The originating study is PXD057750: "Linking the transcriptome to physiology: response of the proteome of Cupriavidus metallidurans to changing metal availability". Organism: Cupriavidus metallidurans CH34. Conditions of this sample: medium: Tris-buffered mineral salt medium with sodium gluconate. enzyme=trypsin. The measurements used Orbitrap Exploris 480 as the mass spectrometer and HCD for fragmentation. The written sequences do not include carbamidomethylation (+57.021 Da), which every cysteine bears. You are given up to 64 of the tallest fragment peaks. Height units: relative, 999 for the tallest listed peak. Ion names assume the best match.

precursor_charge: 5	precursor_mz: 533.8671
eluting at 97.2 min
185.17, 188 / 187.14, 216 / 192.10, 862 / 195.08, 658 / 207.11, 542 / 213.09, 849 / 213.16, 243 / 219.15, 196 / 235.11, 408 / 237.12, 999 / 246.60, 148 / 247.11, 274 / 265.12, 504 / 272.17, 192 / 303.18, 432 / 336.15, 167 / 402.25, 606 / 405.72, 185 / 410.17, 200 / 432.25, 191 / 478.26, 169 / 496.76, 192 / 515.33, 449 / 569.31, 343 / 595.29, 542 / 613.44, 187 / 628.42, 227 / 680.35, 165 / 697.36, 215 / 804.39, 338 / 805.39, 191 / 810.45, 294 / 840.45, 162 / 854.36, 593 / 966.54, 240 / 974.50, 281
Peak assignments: a2 at 237.12, b2-H2O at 247.11, b2 at 265.12, internal-TYA at 336.15, y7++ at 405.72, b3-H2O at 410.17, y4 at 432.25, y5 at 569.31, y6 at 697.36, y7 at 810.45, y9 at 966.54
Hits:
#1 YTYAVFGAM(ox)HDKDIAGVLQHVADK, probability 0.90
Formula: C120H181N31O36S; Explained intensity: 29%; Bonds covered: 6 of 23; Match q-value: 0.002; Protein: Dihydrofolate synthase/folylpolyglutamate synthase (folC, Q1LKI6); Residues: 332-355; Protein's organism: Cupriavidus metallidurans; Order not fixed by the main ion series: Y1-T2, Y3-A15, G16-V17, V21-K24